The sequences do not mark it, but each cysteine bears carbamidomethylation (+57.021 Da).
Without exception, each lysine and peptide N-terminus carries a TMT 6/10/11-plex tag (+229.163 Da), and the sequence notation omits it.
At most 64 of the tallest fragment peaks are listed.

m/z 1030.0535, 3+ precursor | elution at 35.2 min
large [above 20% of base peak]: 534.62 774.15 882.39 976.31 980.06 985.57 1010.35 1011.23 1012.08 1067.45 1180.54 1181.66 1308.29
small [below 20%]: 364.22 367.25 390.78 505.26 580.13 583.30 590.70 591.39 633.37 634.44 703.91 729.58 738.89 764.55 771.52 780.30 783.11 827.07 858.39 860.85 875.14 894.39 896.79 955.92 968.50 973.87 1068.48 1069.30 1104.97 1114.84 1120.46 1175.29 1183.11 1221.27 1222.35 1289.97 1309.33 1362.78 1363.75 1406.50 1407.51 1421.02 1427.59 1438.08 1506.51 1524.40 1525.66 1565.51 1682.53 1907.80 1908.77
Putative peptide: FQQM(+15.99)GDDLPESASES(+79.97)TEESDSEDDD (0.25); FQQM(+15.99)GDDLPESASESTEES(+79.97)DSEDDD (0.15); FQQM(+15.99)GDDLPESAS(+79.97)ESTEESDSEDDD (0.15); FQQM(+15.99)GDDLPESASEST(+79.97)EESDSEDDD (0.15)
The site of the modification is ambiguous.
Fragment assignments for the leading candidate:
1180.54 b8
1181.66 b8 13C
774.15 b12-H2O 2+
976.31 b16-H3PO4 2+
1067.45 b7
1308.29 y11
882.39 b14-H2O 2+ or b14-NH3 2+
590.70 b8 2+
1524.40 y13
1068.48 b7 13C
780.30 b4
703.91 b10 2+
633.37 b3
1309.33 y11 13C
783.11 b12 2+
505.26 b2
1682.53 y15
580.13 y5
1104.97 b18-H3PO4 2+
1506.51 y13-H2O
1407.51 b10 13C
364.22 y3
1406.50 b10
634.44 b3 13C

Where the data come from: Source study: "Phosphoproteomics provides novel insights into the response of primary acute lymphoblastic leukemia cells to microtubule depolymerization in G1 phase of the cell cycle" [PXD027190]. The sample analysed here came from Homo sapiens. Cleaved with trypsin. Recorded on Orbitrap Fusion Lumos. Low-resolution MS/MS; allow 0.5 m/z on fragment masses.